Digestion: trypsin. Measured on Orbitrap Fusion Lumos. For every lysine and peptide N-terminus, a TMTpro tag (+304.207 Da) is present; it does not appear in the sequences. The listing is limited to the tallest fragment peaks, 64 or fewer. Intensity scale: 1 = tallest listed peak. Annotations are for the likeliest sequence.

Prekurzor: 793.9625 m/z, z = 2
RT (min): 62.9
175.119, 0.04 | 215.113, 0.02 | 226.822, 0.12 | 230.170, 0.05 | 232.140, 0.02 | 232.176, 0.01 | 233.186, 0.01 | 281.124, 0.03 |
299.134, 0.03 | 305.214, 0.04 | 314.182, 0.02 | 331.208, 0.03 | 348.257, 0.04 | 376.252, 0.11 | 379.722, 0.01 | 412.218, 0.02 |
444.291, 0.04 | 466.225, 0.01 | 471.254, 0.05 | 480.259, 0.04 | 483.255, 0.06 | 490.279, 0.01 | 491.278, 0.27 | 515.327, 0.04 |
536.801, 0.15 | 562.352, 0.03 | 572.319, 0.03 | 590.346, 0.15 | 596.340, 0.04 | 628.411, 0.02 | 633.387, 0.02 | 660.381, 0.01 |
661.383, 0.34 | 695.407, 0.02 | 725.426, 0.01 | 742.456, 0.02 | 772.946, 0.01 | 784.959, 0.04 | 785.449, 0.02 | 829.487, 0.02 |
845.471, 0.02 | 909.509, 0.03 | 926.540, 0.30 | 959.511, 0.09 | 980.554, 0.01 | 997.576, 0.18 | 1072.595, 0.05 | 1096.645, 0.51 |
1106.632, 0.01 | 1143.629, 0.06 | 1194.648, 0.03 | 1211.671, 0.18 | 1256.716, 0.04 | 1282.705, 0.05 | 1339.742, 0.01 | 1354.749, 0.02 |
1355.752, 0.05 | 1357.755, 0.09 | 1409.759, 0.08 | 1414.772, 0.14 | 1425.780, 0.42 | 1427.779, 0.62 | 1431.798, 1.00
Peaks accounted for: y1 +R 175.119, y2 +G 232.140, y3 +V 331.208, y4 +I 444.291, y5 +A 515.327, y6 +L 628.411, y7 +N 742.456, y8 +S 829.487, y9 +P 926.540, y10 +A 997.576, y11 +V 1096.645, y12 +D 1211.671, b1 +A 376.252, b2 +D 491.278, b3 +V 590.346, b4 +A 661.383, b6 +PS 845.471, b7 +N 959.511, b8 +L 1072.595, b9 +A 1143.629, b10 +I 1256.716, y2-17 215.113, y3-17 314.182, y7-17 725.426, y9-17 909.509, y10-17 980.554, y12-17 1194.648, a1 348.257, a3 562.352, a4 633.387, precursor-18^2 784.959, precursor-17^2 785.449, internal PSN-18 281.124, internal PSN 299.134, internal PSNL 412.218, internal PSNLA 483.255, internal PSNLAI 596.340, whole tag 305.214
Peptide call: ADVAPSNLAIVGR (near certain)
PTMs: only the fixed ones | Mass error: -0.5 ppm | Bond coverage: 12 of 12 | Observed mass: 1585.910 Da | Stretches of unproven order: none